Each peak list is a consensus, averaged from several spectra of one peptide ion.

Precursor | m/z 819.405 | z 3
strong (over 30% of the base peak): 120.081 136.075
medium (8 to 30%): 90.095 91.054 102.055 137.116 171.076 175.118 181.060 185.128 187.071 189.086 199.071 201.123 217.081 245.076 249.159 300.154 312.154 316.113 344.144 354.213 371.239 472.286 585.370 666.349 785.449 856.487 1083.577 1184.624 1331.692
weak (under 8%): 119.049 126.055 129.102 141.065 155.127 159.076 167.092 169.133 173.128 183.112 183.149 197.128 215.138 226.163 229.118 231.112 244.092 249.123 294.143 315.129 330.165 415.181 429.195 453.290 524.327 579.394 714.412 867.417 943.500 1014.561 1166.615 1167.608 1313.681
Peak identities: a(1) 102.055; immonium F 120.081; immonium Y 136.075; internal-GT-18 141.065; internal-GT 159.076; internal-PV-28 169.133; internal-SL-28 173.128; y(1) 175.118; internal-SL-18 183.112; internal-LA 185.128; internal-AD 187.071; a(2) 189.086; internal-PV 197.128; b(2)-18 199.071; internal-SL 201.123; internal-IT 215.138; b(2) 217.081; internal-EV 229.118; internal-DE 245.076; internal-LAD 300.154; b(3)-18 312.154; internal-ADE 316.113; b(3) 330.165; internal-DEV 344.144; y(3)-17 354.213; y(3) 371.239; internal-ADEV 415.181; internal-LADE 429.195; y(4) 472.286; y(5) 585.370; y(6) 714.412; y(7) 785.449; y(8) 856.487; y(10) 1014.561; y(11)-18 1083.577
Match: ESLYLADEVFM(cam)SGTAAEITPVR
Confidence in the match: 0.70
Other candidates: ESLYLADE(cam)VFMSGTAAEITPVR - 0.10; ESLYLAD(cam)EVFMSGTAAEITPVR - 0.10
Too few site-determining ions to place the modification firmly.
Species: Escherichia coli

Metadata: Sample origin: Escherichia coli. Fragmentation was done with HCD.